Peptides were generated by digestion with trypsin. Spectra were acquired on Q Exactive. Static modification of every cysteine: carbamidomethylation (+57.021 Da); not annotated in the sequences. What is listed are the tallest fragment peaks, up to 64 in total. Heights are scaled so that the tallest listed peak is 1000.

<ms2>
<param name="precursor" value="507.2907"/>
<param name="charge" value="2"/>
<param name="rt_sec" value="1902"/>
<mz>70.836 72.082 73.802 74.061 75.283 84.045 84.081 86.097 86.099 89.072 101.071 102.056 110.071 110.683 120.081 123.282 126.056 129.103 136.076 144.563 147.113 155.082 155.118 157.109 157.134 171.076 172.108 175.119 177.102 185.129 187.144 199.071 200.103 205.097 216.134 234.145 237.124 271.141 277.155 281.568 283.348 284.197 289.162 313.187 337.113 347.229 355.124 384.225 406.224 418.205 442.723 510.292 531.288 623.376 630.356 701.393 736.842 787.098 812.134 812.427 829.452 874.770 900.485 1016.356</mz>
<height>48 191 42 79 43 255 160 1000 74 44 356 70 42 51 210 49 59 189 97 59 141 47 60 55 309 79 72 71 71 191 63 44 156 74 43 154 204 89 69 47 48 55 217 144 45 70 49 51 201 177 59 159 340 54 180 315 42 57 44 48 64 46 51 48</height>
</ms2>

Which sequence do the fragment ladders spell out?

The precursor's neutral mass is 1012.567 Da, given m/z 507.2907 and charge 2+.

The y series goes from the C-terminus, and its starting value is water plus a proton (19.018):
y1 175.119: +156.101 = R
y2 289.162: +114.043 = N
y3 418.205: +129.043 = E
y4 531.288: +113.083 = L/I
y5 630.356: +99.068 = V
y6 701.393: +71.037 = A
y7 829.452: +128.059 = Q
y8 900.485: +71.033 = A
Gap between the last y ion and the whole peptide (MH+): 113.09 = L/I

The b ladder begins at 1.007 (a proton) and is read from the N-terminus:
b2 185.129: +184.122 = a gap consistent with A + L/I
b3 313.187: +128.058 = Q
b4 384.225: +71.038 = A

This spectrum was matched to IAQAVLENR, which has a computed mass of 1012.567 Da. The ladders do not distinguish L from I.

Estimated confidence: near certain
Assigned peaks:
imm(L/I) 86.097
imm(Q) 101.071
y4 531.288
y6 701.393
a2 157.134
imm(E-H2O) 84.045
y2 289.162
y7-H2O^2+ 406.224
b2 185.129
imm(V) 72.082
y5 630.356
y3 418.205
internal-AQ 200.103
b3 313.187
internal-AQA 271.141
internal-AQ-CO 172.108
y1 175.119
imm(E) 102.056
y7 829.452
internal-AVL 284.197
y1-H2O 157.109
y8 900.485
b4 384.225
y7-NH3 812.427